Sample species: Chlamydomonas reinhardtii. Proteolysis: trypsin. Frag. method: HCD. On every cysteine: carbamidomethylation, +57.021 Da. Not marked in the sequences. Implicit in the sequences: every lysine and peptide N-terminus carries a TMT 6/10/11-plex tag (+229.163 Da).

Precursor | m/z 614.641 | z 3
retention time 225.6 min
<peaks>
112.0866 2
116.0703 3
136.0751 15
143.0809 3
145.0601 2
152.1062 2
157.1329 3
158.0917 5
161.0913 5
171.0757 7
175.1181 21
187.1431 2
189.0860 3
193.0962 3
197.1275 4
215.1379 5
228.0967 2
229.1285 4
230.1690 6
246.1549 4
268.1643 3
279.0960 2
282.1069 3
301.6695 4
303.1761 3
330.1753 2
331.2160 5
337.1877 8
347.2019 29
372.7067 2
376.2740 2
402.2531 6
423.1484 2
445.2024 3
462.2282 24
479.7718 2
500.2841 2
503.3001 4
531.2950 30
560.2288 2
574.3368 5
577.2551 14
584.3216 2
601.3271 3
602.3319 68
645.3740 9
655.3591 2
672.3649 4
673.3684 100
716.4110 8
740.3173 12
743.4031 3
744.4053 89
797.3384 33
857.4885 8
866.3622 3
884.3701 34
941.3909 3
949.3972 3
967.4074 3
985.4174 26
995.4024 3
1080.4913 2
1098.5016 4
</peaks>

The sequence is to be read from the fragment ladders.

The neutral mass is 1840.901 Da for the 3+ precursor at m/z 614.641.

Start at 19.018 (water plus a proton) and follow the y series from the C-terminus:
y1 175.1181: +156.1003 = R
y2 246.1549: +71.0368 = A
y3 347.2019: +101.0470 = T
y4 462.2282: +115.0263 = D
y5 577.2551: +115.0269 = D
y6 740.3173: +163.0622 = Y
y7 797.3384: +57.0211 = G
y8 884.3701: +87.0317 = S
y9 985.4174: +101.0473 = T
y10 1098.5016: +113.0842 = L/I
Gap between the last y ion and the whole peptide (MH+): 743.41 = a gap, not read here

Series: b; read from: N-terminus; start: a proton (1.007):
b1 331.2160: +330.2087 = T with the terminal +229.16
b2 402.2531: +71.0371 = A
b3 531.2950: +129.0419 = E
b4 602.3319: +71.0369 = A
b5 673.3684: +71.0365 = A
b6 744.4053: +71.0369 = A
b7 857.4885: +113.0832 = L/I

The matching sequence is TAEAAALTSGYDDTAR, which has a calculated mass of 1840.901 Da. The steps do not tell L from I, so the letters chosen there are not shown by the ladders.

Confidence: very strong
Fragment assignments: 673.3684 b5 | 744.4053 b6 | 602.3319 b4 | 884.3701 y8 | 797.3384 y7 | 531.2950 b3 | 347.2019 y3 | 985.4174 y9 | 462.2282 y4 | 175.1181 y1 | 136.0751 immonium Y | 577.2551 y5 | 740.3173 y6 | 645.3740 a5 | 857.4885 b7 | 716.4110 a6 | 171.0757 int. TS-18 | 230.1690 whole tag | 402.2531 b2 | 158.0917 y1-17 | 574.3368 a4 | 215.1379 int. LT | 161.0913 int. TS-28 | 331.2160 b1 | 246.1549 y2 | 197.1275 int. LT-18 | 229.1285 y2-17 | 503.3001 a3 | 1098.5016 y10 | 143.0809 int. AA | 866.3622 y8-18 | 967.4074 y9-18 | 189.0860 int. TS | 445.2024 y4-17 | 655.3591 b5-18 | 1080.4913 y10-18 | 560.2288 y5-17 | 187.1431 int. LT-28 | 112.0866 immonium R-17 | 423.1484 int. SGYD | 584.3216 b4-18 | 330.1753 y3-17 | 279.0960 int. YD | 145.0601 int. SG